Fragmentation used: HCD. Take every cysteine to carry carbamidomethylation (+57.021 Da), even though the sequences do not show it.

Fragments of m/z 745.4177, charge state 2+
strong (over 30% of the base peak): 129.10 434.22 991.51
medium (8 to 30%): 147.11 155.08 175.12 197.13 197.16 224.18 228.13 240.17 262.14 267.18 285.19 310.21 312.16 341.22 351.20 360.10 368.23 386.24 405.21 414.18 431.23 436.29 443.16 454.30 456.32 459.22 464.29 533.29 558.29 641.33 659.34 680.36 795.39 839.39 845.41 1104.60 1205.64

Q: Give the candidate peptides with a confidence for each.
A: [+43.0058]-KITLPVDFVTADK [fairly confident, 95%]

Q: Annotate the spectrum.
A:
129.10 → y(1)-18
147.11 → y(1)
197.13 → int PV
262.14 → y(2)
267.18 → b(2)-18
285.19 → b(2)
310.21 → int LPV
312.16 → int PVD
368.23 → b(3)-18
386.24 → b(3)
434.22 → y(4)
459.22 → int PVDF
533.29 → y(5)
558.29 → int PVDFV
659.34 → int PVDFVT
680.36 → y(6)
795.39 → y(7)
991.51 → y(9)
1104.60 → y(10)
1205.64 → y(11)

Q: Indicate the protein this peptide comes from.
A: Phosphoglycerate kinase 1 (PGK1, P00558), residues 279 to 291.

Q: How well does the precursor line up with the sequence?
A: The calculated value is m/z 745.4167, and the resulting error is +1.4 ppm.